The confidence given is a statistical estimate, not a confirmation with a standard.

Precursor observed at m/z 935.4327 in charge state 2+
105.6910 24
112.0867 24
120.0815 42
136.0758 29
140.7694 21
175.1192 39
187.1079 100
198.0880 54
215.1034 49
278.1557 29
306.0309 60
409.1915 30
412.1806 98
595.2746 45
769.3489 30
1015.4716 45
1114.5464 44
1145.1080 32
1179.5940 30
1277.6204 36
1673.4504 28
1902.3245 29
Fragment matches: 120.0815 is imm F, 136.0758 is imm Y, 187.1079 is a2, 215.1034 is b2, 278.1557 is y2, 409.1915 is y3, 412.1806 is b4-18, 595.2746 is y4, 769.3489 is y6, 1015.4716 is y8, 1114.5464 is y9, 1277.6204 is y10
Top candidate: DVQSYYVFVSSWMMK, confident
PTMs: none
Calculated mass: 1868.8477 Da
Matched intensity: 63%
Cleavages seen: 8 of 14
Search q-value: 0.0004
From protein: WASH complex subunit 4 (WASHC4, Q2M389)
Taxon: Homo sapiens
Observed mass: 1868.851 Da
Order not shown by the fragments: D1-V2, Q3-Y5, F8-V9, M14-K15

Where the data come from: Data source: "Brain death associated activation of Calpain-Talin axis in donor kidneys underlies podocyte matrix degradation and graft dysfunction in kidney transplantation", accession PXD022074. Sample source (organism): Homo sapiens. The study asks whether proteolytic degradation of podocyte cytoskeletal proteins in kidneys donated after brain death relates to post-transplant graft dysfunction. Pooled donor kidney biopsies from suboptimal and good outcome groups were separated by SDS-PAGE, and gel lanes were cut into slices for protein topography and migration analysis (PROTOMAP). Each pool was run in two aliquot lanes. Recorded for this sample: run type: fraction series; material: kidney cortex biopsy, pooled; fraction: gel slice 06. Digest: trypsin. MS used: Q Exactive HF.